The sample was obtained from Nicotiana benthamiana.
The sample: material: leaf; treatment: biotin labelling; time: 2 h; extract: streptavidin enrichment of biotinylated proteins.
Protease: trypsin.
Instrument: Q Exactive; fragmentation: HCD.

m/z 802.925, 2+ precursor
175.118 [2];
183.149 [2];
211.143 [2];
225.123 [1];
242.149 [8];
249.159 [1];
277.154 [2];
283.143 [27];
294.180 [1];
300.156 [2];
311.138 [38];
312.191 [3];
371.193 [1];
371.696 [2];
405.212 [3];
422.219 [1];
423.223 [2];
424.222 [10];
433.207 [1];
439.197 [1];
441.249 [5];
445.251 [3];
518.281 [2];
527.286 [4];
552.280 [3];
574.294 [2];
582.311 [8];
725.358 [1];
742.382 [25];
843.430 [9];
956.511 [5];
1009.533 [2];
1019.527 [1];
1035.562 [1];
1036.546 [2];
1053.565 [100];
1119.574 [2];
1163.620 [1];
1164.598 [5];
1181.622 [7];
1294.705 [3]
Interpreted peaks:
175.12	y(1)
183.15	int PL-28
211.14	int PL
242.15	int LQ
249.16	int YL-28
277.15	int YL
283.14	a(2)
294.18	int PLT-18
311.14	b(2)
312.19	int PLT
371.70	y(7)^2
405.21	int YLQ
422.22	y(8)^2
424.22	b(3)
445.25	y(4)
518.28	y(10)-18^2
527.29	y(10)^2
552.28	b(4)
574.29	y(5)
582.31	y(11)-18^2
725.36	y(7)-17
742.38	y(7)
843.43	y(8)
956.51	y(9)
1035.56	y(10)-18
1036.55	y(10)-17
1053.57	y(10)
1163.62	y(11)-18
1164.60	y(11)-17
1181.62	y(11)
1294.71	y(12)
Peptide call: FYLQPLTPAEAAQR (99%)
PTMs: none | Chemical formula: C74H113N19O21 | Observed mass: 1603.835 Da | Order taken from the database: F1-Y2, P8-A9, A11-Q13